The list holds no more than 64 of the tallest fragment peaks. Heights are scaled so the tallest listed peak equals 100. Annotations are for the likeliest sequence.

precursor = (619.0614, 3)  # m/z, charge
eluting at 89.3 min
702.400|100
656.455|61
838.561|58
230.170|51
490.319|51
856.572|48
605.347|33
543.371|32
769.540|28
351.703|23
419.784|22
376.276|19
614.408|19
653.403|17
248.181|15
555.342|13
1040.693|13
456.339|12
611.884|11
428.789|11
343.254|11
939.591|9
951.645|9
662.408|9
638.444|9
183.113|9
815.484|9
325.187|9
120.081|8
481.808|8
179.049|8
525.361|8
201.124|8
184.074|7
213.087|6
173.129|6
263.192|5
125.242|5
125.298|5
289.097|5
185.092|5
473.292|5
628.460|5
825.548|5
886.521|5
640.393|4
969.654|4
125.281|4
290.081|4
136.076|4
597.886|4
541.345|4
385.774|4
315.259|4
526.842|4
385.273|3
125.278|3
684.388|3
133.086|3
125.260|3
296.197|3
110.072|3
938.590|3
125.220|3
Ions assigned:
173.129 int LS-CO
183.113 int LS-H2O
185.092 int PD-CO
201.124 int LS
213.087 int PD
230.170 whole tag
315.259 a1
343.254 b1
351.703 y4++
376.276 y1
456.339 b2
473.292 y2-NH3
490.319 y2
525.361 b3-H2O
543.371 b3
605.347 y3
628.460 a4
638.444 b4-H2O
656.455 b4
684.388 y4-H2O
702.400 y4
769.540 b5
815.484 y5
838.561 b6-H2O
856.572 b6
886.521 y6
951.645 b7-H2O
969.654 b7
1040.693 b8
Assignment: [TMT6plex]-LLSLISIALPDNK[TMT6plex] (prob. 99%)
Monoisotopic mass: 1854.1596 Da | Precursor mass error: +1.5 ppm | Explained intensity: 72% | Taxon: Gadus morhua | Residues the ladder does not order: none

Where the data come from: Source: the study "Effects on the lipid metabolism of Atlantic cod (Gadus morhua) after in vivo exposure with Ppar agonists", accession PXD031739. The biological source of the sample is Gadus morhua. Conditions of this sample: material: liver. Proteins were cut into peptides with trypsin. For these measurements the instrument was Q Exactive and fragmentation was done by HCD.